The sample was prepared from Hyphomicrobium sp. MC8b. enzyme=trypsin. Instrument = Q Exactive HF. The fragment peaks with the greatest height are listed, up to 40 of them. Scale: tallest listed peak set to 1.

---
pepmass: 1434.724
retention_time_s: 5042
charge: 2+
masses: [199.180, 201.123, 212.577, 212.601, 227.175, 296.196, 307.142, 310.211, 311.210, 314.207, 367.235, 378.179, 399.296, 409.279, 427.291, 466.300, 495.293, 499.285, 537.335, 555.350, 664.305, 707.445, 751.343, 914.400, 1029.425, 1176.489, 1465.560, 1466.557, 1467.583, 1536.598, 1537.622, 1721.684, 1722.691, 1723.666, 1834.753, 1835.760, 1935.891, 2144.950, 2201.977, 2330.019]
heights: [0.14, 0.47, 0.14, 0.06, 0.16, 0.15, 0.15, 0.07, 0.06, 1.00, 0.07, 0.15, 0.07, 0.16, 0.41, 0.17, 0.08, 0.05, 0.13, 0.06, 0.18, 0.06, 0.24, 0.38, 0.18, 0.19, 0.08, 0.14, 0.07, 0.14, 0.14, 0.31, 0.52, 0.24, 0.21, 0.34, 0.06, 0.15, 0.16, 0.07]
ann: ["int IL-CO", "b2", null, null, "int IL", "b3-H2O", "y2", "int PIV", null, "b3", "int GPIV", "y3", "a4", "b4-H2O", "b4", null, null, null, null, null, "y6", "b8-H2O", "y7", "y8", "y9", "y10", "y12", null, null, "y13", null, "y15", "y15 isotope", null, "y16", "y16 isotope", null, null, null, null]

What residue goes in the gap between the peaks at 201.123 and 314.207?
Gap: 113.084 | Match: leucine or isoleucine (L/I) | Residue mass: 113.084

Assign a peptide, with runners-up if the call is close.
SILIIGAGPIVIGQAC(cam)EFDYSGTQAC(cam)K, 99%

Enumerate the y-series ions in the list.
y2, y3, y6, y7, y8, y9, y10, y12, y13, y15 and y16.

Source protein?
Carbamoyl phosphate synthase large chain (carB, A0A1I7NWK3, Hyphomicrobium facile), residues 9 to 35 (not unique: other genes encoding it, 1).